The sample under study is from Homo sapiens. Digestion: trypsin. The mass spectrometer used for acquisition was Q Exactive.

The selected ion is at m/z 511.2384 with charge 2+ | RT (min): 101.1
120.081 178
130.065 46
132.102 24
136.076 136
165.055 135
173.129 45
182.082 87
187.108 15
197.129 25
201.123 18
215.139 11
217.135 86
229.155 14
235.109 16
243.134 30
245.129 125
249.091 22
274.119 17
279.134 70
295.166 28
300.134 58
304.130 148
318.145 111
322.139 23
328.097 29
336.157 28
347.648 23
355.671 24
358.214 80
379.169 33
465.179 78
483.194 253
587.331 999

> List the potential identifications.
FSTM(ox)PFLY (prob. 95%)

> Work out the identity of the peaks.
imm(F) at 120.081 | imm(Y) at 136.076 | y1+ at 182.082 | b2+ at 235.109 | y2+ at 295.166 | b3-H2O+ at 318.145 | b3+ at 336.157 | internal PFL at 358.214 | b4-H2O+ at 465.179 | b4+ at 483.194

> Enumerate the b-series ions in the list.
b2, b3 and b4.

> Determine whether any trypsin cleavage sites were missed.
Missed cleavages: none.

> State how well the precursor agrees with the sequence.
The calculated m/z equals 511.2386; accordingly, the error equals -0.4 ppm.

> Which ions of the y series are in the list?
y1 and y2.